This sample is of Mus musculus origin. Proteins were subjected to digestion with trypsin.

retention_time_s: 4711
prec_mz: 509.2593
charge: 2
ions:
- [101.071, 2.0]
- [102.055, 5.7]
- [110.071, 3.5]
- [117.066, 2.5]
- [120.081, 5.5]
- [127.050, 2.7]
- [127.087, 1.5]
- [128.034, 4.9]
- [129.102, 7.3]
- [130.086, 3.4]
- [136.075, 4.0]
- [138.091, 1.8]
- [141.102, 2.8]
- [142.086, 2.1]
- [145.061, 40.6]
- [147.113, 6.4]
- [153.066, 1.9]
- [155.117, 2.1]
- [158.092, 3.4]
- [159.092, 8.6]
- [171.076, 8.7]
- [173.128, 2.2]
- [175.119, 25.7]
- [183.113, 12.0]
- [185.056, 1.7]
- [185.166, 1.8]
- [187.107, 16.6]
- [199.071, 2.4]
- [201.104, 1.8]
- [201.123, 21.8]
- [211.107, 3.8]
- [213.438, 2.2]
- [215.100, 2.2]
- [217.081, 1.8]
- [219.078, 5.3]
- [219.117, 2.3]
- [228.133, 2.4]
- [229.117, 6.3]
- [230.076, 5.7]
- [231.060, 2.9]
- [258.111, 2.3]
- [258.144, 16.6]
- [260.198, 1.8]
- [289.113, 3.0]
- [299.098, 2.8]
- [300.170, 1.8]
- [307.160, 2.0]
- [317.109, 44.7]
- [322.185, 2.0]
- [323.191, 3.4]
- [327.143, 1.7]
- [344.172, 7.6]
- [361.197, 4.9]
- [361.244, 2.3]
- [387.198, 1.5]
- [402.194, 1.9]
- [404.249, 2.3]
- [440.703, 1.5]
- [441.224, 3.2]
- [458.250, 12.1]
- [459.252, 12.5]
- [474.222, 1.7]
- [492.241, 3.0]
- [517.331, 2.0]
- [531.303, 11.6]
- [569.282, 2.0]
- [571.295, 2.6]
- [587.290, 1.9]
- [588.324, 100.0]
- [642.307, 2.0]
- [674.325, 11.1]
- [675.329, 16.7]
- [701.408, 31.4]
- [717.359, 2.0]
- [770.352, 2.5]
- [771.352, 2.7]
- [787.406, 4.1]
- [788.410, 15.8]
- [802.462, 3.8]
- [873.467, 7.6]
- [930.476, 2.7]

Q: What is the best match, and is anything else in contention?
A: {"SNDIGGLWR": "99%"}

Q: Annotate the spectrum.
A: 175.119 (y1) | 361.197 (y2) | 531.303 (y4) | 588.324 (y5) | 701.408 (y6) | 930.476 (y8) | 317.109 (b3) | 158.092 (y1-NH3) | 344.172 (y2-NH3) | 571.295 (y5-NH3) | 185.056 (b2-NH3) | 299.098 (b3-H2O) | 289.113 (a3) | 201.123 (int DI-CO) | 228.133 (int IGG) | 229.117 (int DI) | 230.076 (int ND) | 300.170 (int LW) | 159.092 (immonium W)

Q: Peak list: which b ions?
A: b3.